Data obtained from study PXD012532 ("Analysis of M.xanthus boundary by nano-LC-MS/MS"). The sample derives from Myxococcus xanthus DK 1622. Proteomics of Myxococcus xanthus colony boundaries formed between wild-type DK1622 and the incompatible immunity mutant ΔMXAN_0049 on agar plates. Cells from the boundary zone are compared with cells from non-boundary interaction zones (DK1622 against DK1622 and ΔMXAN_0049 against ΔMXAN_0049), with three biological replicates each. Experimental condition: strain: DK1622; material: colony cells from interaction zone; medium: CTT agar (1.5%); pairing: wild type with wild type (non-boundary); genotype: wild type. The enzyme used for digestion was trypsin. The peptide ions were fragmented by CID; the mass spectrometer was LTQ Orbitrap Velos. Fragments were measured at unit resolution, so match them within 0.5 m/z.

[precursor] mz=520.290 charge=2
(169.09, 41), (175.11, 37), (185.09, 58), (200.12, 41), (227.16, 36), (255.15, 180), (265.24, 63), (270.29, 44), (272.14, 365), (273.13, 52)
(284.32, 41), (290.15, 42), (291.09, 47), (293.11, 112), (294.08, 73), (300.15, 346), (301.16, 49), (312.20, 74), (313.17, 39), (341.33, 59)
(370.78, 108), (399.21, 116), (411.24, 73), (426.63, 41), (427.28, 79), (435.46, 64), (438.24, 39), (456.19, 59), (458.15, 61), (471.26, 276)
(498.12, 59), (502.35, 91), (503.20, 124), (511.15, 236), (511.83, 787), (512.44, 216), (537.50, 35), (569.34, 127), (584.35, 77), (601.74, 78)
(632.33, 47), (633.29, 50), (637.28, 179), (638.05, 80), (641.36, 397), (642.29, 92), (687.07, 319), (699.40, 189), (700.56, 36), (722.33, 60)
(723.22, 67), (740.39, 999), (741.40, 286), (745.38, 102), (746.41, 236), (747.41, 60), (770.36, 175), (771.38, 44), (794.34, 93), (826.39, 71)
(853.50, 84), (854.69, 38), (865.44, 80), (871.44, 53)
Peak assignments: y1 at 175.11; y2 at 312.20; y3 at 411.24; y5 at 641.36; y6 at 740.39; y6++ at 370.78; y7 at 853.50; y7++ at 427.28; b2 at 300.15; b3 at 399.21; b7 at 865.44; y6-H2O at 722.33; a2 at 272.14; parent-H2O++ at 511.15; y5 M+1 at 642.29; y6 M+1 at 741.40; y7 M+1 at 854.69
First choice: WLVETVHR
Estimated confidence: near certain, 99%
Mods: none
Calculated mass: 1038.5611 Da
Protein match: Protease HtpX homolog (htpX, Q1DEU3)
Location: 90-97
Observed mass: 1038.565 Da